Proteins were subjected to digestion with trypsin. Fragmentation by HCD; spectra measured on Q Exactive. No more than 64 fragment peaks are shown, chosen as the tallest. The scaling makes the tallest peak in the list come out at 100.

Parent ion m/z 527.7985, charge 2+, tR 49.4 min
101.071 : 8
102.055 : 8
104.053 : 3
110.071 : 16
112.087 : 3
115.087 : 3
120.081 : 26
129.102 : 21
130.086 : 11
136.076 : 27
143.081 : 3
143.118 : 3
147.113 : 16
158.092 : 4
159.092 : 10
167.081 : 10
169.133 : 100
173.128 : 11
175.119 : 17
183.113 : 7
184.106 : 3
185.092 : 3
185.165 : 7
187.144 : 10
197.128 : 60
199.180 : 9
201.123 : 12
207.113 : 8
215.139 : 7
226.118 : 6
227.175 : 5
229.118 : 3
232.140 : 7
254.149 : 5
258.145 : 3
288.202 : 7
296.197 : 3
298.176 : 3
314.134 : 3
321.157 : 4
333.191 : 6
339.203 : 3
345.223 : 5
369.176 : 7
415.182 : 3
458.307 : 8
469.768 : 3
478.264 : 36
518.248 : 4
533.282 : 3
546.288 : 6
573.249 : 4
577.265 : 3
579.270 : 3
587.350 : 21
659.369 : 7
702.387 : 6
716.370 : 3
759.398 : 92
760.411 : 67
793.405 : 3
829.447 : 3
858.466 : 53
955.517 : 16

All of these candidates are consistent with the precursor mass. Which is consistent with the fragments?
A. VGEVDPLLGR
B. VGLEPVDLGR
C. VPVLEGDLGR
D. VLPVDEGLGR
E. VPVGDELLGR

E, sequence VPVGDELLGR.

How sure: firm
What each peak is:
169.133: a2
759.398: y7
197.128: b2
858.466: y8
478.264: y9++
587.350: y5
175.119: y1
955.517: y9
199.180: int(LL-CO)
102.055: E immonium
458.307: y4
232.140: y2
369.176: int(PVGD)
254.149: int(PVG)
227.175: int(LL)
345.223: y3
158.092: y1-NH3
415.182: int(GDEL)
112.087: R-NH3 immonium
296.197: b3